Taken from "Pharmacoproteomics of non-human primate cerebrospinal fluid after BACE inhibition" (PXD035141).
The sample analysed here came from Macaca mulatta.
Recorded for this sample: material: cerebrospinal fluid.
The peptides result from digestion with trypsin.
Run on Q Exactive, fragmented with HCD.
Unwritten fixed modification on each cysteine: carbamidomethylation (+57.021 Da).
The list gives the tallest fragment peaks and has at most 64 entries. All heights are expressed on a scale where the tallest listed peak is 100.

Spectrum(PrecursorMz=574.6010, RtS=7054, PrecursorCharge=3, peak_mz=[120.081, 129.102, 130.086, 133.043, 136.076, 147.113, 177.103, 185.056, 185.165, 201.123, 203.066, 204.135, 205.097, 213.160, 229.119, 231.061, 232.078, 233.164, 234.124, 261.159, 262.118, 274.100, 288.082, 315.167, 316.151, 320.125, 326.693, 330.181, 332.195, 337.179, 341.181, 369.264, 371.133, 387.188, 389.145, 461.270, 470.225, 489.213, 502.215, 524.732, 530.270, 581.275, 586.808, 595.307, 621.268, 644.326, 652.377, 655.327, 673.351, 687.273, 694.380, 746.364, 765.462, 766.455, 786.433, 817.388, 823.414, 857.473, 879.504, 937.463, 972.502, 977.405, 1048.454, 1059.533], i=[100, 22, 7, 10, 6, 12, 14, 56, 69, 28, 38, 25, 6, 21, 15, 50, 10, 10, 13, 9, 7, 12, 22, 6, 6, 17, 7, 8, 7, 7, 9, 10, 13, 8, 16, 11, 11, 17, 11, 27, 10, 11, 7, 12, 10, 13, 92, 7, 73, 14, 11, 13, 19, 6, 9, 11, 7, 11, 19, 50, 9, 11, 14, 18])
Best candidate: DDGFDLSDALPDKEGK (0.99)
Chemical formula: C73H112N18O30; Bond coverage: 12 of 15; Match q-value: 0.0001; Measured neutral mass: 1720.781 Da
Interpreted peaks:
- 120.081: immonium F
- 673.351: y6
- 231.061: b2
- 203.066: a2
- 204.135: y2
- 288.082: b3
- 129.102: y1-H2O
- 1059.533: y10
- 320.125: internal DGF
- 644.326: y12++
- 746.364: y14++
- 147.113: y1
- 857.473: y8
- 461.270: y4
- 470.225: internal PDKE
- 530.270: y10++
- 786.433: y7
- 972.502: y9
- 341.181: internal PDK
- 387.188: internal LSDA
- 337.179: y6++
- 130.086: y1-NH3
- 586.808: y11++
- 316.151: y3-NH3
- 315.167: y3-H2O